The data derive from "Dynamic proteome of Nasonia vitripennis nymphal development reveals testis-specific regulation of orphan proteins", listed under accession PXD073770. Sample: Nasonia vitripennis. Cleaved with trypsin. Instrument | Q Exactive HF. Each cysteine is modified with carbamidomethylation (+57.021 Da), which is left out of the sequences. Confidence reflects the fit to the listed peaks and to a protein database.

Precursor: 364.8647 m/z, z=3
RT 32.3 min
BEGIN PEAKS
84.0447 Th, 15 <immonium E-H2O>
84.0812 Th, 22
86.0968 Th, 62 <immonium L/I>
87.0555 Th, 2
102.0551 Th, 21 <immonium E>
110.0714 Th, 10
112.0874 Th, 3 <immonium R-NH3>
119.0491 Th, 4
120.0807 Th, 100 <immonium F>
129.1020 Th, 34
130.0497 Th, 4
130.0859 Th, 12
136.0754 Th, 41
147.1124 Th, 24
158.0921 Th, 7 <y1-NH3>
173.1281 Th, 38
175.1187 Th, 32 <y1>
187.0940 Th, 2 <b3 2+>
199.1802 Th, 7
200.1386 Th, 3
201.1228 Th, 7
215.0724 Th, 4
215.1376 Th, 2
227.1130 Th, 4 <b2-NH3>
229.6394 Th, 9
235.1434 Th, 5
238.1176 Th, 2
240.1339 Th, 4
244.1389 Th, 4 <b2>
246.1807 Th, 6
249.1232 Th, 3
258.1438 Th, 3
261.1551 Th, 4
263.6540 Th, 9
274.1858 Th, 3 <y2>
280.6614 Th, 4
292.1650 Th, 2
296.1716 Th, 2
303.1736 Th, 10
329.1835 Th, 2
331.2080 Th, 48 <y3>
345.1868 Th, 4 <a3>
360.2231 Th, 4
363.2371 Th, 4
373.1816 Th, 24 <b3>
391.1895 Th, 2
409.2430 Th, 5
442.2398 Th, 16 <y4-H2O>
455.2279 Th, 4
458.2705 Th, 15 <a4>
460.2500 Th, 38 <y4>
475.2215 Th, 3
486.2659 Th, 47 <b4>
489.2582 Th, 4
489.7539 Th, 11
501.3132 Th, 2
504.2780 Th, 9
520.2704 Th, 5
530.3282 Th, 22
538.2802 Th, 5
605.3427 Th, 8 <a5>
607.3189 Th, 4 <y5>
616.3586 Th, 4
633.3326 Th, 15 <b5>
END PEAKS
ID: SRELFEGVR
Confidence in the match: 99%
Formula: C47H77N15O15
Calculated monoisotopic mass: 1091.5724 Da
Bonds covered: 7 of 8
Precursor neutral mass: 1091.572 Da
Order not fixed by the main ion series: S1-R2